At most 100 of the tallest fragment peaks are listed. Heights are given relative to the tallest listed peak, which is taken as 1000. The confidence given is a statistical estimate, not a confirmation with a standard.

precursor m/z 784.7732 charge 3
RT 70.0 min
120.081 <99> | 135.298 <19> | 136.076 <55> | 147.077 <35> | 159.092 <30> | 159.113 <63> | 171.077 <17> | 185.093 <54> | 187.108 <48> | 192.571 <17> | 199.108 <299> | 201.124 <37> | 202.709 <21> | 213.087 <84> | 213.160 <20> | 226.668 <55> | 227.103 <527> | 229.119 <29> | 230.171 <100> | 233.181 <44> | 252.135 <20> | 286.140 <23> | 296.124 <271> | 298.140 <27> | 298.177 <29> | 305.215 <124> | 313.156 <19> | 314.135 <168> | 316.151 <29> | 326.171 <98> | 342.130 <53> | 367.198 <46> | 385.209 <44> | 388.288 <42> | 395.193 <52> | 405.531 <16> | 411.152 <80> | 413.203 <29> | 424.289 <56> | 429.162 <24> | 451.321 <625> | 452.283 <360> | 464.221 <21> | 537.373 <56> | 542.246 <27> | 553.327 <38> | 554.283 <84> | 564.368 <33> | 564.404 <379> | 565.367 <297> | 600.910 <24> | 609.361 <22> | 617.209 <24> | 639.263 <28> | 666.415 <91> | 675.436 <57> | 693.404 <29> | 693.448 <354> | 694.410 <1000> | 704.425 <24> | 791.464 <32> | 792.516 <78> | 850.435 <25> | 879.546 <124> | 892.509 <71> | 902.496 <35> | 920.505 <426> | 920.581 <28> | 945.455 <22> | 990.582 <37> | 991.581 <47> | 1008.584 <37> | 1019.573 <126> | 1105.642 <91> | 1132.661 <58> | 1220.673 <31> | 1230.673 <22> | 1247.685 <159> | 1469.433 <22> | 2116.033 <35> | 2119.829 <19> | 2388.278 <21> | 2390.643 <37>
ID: (+304.21)-FLEPEVLDPESVELK(+304.21) - 99%
PTMs: a TMTpro tag on the N-terminus and a TMTpro tag on K15; Monoisotopic mass: 2351.3121 Da; Error: -6.1 ppm; Intensity explained: 85%; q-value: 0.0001; From protein: Flap endonuclease 1 (FEN1, P39748); Measured neutral mass: 2351.298 Da; Cleavage: one end was not made by the enzyme; Order taken from the database: none
Ions assigned: 451.321 [y1], 564.404 [y2], 693.448 [y3], 792.516 [y4], 879.546 [y5], 1008.584 [y6], 1105.642 [y7], 553.327 [y7^2], 1220.673 [y8], 452.283 [b1], 565.367 [b2], 694.410 [b3], 791.464 [b4], 920.505 [b5], 1019.573 [b6], 1132.661 [b7], 1247.685 [b8], 675.436 [y3-18], 990.582 [y6-18], 902.496 [b5-18], 424.289 [a1], 537.373 [a2], 666.415 [a3], 892.509 [a5], 991.581 [a6], 159.113 [int. SV-28], 185.093 [int. DP-28], 187.108 [int. SV], 199.108 [int. EP-28], 201.124 [int. EV-28], 213.087 [int. DP], 213.160 [int. VL], 227.103 [int. EP], 229.119 [int. EV], 296.124 [int. PES-18], 298.140 [int. ESV-18], 314.135 [int. PES], 316.151 [int. ESV], 326.171 [int. PEV], 342.130 [int. DPE], 413.203 [int. PESV], 429.162 [int. DPES], 542.246 [int. PESVE], 554.283 [int. PEVLD], 120.081 [Imm-F], 305.215 [intact tag]

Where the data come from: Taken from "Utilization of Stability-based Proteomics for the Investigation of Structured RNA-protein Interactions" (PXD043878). Sample organism: Homo sapiens. The sample: strain: LNCaP; material: nuclear lysate. The peptides result from digestion with trypsin. Instrument: Orbitrap Exploris 480, HCD.